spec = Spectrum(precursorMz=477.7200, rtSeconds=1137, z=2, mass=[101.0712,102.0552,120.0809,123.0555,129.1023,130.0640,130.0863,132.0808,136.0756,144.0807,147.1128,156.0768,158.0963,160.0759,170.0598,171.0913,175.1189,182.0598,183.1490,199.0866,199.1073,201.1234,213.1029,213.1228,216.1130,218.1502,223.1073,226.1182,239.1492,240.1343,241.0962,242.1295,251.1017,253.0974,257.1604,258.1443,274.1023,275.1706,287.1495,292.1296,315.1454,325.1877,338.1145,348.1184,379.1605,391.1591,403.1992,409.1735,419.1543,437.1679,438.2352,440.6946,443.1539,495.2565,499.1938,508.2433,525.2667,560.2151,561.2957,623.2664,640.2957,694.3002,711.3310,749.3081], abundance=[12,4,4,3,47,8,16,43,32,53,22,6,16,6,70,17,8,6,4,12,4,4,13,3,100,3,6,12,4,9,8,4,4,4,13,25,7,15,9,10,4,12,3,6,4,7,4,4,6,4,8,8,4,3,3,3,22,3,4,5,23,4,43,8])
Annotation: y1 at 147.1128 | y2 at 275.1706 | y3 at 438.2352 | y4 at 525.2667 | y5 at 640.2957 | y6 at 711.3310 | b2 at 315.1454 | y1-H2O at 129.1023 | y1-NH3 at 130.0863 | y2-H2O at 257.1604 | y2-NH3 at 258.1443 | y4-NH3 at 508.2433 | y5-NH3 at 623.2664 | y6-NH3 at 694.3002 | b4-H2O at 499.1938 | a1 at 216.1130 | a2 at 287.1495 | int ADS at 274.1023 | int SYQ at 379.1605 | int ADSY at 437.1679 | immonium Q at 101.0712 | immonium Y at 136.0756
Interpretation: [Carbamidomethyl]-WADSYQK
Match confidence: probable, 90%
Chemical formula: C43H59N11O14
Error: +1.2 ppm
Explained intensity: 50%
Residues the ladder does not order: none

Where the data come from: The protease used was trypsin. Spectra from Q Exactive.